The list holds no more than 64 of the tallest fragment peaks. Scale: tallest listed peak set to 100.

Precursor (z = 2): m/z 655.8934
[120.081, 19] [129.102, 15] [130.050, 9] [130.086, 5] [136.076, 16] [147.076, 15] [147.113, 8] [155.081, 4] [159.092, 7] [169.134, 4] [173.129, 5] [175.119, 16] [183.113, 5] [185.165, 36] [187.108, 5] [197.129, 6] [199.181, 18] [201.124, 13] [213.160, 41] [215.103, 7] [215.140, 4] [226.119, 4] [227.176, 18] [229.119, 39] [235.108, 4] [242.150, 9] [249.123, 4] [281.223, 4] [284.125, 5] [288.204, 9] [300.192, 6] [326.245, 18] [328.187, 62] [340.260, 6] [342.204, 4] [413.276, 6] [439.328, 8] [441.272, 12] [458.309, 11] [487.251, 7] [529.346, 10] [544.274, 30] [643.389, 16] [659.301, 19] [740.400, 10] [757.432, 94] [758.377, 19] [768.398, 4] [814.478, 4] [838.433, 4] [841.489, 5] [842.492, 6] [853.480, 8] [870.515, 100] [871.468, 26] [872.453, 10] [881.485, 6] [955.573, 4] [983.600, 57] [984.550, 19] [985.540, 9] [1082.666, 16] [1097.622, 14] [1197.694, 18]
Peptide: IDVLINNAGILR (99%)
Modified residues: none | Chemical formula: C58H103N17O17 | Monoisotopic mass: 1309.7718 Da | Explained intensity: 66% | Cleavages seen: 10 of 11 | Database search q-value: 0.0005 | Measured neutral mass: 1309.772 Da
Peak labels: 175.119 [y1], 185.165 [VL-CO internal], 187.108 [DV-CO internal], 199.181 [LI-CO internal], 201.124 [a2], 213.160 [VL internal], 215.103 [DV internal], 227.176 [LI internal], 229.119 [b2], 242.150 [AGI internal], 288.204 [y2], 300.192 [a3], 326.245 [VLI internal], 328.187 [b3], 413.276 [a4], 441.272 [b4], 458.309 [y4], 529.346 [y5], 643.389 [y6], 740.400 [y7-NH3], 757.432 [y7], 853.480 [b8], 870.515 [y8], 983.600 [y9], 1082.666 [y10], 1197.694 [y11]

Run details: The enzyme used for digestion was trypsin. The spectra were recorded on Orbitrap Fusion Lumos.